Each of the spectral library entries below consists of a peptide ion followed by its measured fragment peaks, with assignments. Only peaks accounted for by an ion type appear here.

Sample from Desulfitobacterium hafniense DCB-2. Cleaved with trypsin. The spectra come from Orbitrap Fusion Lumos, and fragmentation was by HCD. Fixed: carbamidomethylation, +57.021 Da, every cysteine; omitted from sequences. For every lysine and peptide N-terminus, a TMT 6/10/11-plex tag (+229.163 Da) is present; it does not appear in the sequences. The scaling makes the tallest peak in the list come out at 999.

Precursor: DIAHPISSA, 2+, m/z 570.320
110.072	430	immonium H
175.072	51	int SS
177.088	23	y2
183.150	455	int PI-CO
201.124	33	int IS
211.145	123	int PI
230.171	140	tag ion
235.120	40	int HP
264.120	25	y3
280.167	43	int PIS-H2O
298.177	90	int PIS
333.694	313	b4++
345.199	199	b1
382.220	50	b5++
430.288	100	a2
458.283	275	b2
474.258	47	y5
501.326	93	a3
529.321	999	b3
638.385	258	a4
666.380	568	b4
Est. probability: 99%